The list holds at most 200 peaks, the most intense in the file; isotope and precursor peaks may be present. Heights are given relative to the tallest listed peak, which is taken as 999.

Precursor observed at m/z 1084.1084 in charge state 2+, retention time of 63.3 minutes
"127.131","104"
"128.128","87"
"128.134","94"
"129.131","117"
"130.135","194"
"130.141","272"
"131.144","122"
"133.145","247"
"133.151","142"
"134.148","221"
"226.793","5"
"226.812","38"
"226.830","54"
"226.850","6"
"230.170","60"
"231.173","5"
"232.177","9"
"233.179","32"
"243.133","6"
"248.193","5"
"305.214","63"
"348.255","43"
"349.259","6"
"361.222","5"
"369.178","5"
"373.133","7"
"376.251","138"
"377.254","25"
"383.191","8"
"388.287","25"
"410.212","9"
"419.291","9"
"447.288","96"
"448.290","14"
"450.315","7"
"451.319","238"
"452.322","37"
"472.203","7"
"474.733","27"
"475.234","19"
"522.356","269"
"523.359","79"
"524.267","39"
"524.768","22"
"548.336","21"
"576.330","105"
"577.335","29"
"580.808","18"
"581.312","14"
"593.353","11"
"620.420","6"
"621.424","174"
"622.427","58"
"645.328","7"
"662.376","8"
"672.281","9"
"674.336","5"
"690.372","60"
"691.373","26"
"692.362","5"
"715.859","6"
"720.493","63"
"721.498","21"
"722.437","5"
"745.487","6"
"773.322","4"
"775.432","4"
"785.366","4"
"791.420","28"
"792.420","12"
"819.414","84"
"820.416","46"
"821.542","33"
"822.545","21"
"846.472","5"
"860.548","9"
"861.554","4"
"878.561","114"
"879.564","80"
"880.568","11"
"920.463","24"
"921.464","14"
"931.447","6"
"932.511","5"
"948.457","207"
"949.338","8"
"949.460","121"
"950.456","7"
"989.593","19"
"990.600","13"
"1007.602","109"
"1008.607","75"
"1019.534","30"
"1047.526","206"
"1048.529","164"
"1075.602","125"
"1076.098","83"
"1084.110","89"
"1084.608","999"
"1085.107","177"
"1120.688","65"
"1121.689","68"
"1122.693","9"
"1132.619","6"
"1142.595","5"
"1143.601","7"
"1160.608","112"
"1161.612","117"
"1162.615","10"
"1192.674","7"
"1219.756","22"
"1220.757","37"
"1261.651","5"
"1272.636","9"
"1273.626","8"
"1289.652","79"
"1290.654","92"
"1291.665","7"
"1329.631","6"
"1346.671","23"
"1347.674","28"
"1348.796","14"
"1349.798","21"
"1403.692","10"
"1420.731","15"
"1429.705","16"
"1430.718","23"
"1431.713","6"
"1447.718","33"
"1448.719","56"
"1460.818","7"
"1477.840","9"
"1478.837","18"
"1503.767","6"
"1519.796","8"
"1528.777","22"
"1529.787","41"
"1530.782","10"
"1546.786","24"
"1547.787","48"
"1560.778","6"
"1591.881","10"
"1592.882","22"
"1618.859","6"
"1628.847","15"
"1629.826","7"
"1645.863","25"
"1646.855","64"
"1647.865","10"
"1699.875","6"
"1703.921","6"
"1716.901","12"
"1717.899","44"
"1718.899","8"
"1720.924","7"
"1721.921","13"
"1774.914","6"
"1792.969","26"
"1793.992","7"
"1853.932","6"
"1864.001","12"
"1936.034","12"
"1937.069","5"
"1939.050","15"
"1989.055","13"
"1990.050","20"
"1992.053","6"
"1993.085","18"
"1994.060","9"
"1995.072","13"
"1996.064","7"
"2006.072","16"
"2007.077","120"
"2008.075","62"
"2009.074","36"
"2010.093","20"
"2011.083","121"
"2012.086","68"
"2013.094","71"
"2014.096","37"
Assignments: y1 = 451.319; y2 = 522.356; y3 = 621.424; y4 = 720.493; y5 = 821.542; y6 = 878.561; y7 = 1007.602; y8 = 1120.688; y9 = 1219.756; y10 = 1348.796; y11 = 1477.840; y12 = 1591.881; y13 = 1720.924; b1 = 376.251; b2 = 447.288; b3 = 576.330; b4 = 690.372; b5 = 819.414; b6 = 948.457; b7 = 1047.526; b8 = 1160.608; b9 = 1289.652; b10 = 1346.671; b11 = 1447.718; b12 = 1546.786; b13 = 1645.863; b14 = 1716.901; y6-H2O = 860.548; y7-H2O = 989.593; y11-NH3 = 1460.818; b8-H2O = 1142.595; b9-NH3 = 1272.636; b11-H2O = 1429.705; b12-H2O = 1528.777; b14-NH3 = 1699.875; a1 = 348.255; a2 = 419.291; a3 = 548.336; a4 = 662.376; a5 = 791.420; a6 = 920.463; a7 = 1019.534; a8 = 1132.619; a9 = 1261.651; prec-NH3 2+ = 1075.602; prec 2+ = 1084.110; int(IE) = 243.133; int(ENE) = 373.133; int(NEEV) = 472.203; whole tag = 305.214; reporter ion = 127.131; reporter ion = 128.128; reporter ion = 128.134; reporter ion = 129.131; reporter ion = 130.135; reporter ion = 130.141; reporter ion = 131.144; reporter ion = 133.145; reporter ion = 133.151; reporter ion = 134.148; a1 M+1 = 349.259; b1 M+1 = 377.254; b2 M+1 = 448.290; y1 M+1 = 452.322; y2 M+1 = 523.359; b3 M+1 = 577.335; y3 M+1 = 622.427; b4 M+1 = 691.373; y4 M+1 = 721.498; a5 M+1 = 792.420; b5 M+1 = 820.416; y5 M+1 = 822.545; y6-H2O M+1 = 861.554; y6 M+1 = 879.564; y6 M+2 = 880.568; a6 M+1 = 921.464; b6 M+1 = 949.460; b6 M+2 = 950.456; y7-H2O M+1 = 990.600; y7 M+1 = 1008.607; b7 M+1 = 1048.529; prec-NH3 2+ M+1 = 1076.098; y8 M+1 = 1121.689; y8 M+2 = 1122.693; b8 M+1 = 1161.612; b8 M+2 = 1162.615; b9 M+1 = 1290.654; b9 M+2 = 1291.665; b10 M+1 = 1347.674; y10 M+1 = 1349.798; b11-H2O M+1 = 1430.718; b11-H2O M+2 = 1431.713; b11 M+1 = 1448.719; y13 M+1 = 1721.921
Match: [TMTpro]-AAENEEVIEGTVVAK[TMTpro]
Probability correct: 99%
Formula: C82[13C]14H161N19[15N]4O32; Calculated monoisotopic mass: 2166.2029 Da; Intensity explained: 68%; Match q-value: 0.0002; Species: Bdellovibrio bacteriovorus

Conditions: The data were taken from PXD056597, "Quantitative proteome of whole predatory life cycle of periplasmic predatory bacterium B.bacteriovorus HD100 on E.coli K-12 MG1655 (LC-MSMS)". Species: Bdellovibrio bacteriovorus HD100. Experimental condition: strain: HD100 and K-12 MG1655; material: cell pellet; genotype: wild type; medium: Ca/HEPES buffer. The proteins had been digested by trypsin. Spectrometer: Orbitrap Fusion Lumos.